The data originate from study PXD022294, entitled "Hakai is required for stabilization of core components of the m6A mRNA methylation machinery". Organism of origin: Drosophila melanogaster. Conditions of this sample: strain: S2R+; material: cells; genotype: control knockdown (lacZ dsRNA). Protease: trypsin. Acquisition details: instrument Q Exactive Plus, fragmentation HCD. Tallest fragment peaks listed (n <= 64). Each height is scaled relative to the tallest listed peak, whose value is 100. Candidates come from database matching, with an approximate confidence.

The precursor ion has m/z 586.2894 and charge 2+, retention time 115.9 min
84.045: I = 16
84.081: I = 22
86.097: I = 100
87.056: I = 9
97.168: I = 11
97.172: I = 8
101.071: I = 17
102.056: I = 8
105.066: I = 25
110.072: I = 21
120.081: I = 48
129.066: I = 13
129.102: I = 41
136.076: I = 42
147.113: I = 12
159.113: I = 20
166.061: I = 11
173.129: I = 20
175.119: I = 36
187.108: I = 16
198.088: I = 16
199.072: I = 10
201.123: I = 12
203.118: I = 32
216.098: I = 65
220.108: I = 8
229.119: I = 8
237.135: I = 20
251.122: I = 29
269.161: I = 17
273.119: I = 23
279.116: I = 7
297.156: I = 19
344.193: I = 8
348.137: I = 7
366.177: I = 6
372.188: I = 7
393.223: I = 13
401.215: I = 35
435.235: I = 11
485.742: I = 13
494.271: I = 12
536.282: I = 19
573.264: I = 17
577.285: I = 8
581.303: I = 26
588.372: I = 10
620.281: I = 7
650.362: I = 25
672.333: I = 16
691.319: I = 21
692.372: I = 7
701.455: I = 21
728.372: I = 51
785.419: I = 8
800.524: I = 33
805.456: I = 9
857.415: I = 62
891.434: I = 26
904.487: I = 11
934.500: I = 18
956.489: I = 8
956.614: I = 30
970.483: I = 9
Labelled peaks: 175.119: y1 +R, 393.223: y3 +FA, 494.271: y4 +T, 581.303: y5 +S, 728.372: y6 +F, 857.415: y7 +E, 956.489: y8 +V, 129.066: b2 +GA, 216.098: b3 +S, 198.088: b3-H2O, 297.156: b4-H2O, 573.264: b6-H2O, 101.071: a2, 577.285: precursor-H2O(2+), 84.045: immonium E-H2O, 102.056: immonium E, 120.081: immonium F
Top hit: GASVEFSTFAR
Posterior probability: 99%
PTMs: none
Chemical formula: C52H78N14O17
Theoretical neutral mass: 1170.5669 Da
Error: -2.3 ppm
Intensity explained: 33%
Cleavages seen: 8 of 10
Protein match: Nuclear factor NF-kappa-B p110 subunit (Rel, Q94527)
Organism: Drosophila melanogaster
Precursor neutral mass: 1170.564 Da
Stretches of unproven order: G1-A2, F9-A10
Probable co-eluting peptide: SQGVVILTGVAK [z=2] - 147.113: y1, 273.119: b3, 372.188: b4, 588.372: y6, 701.455: y7, 800.524: y8, 956.614: y10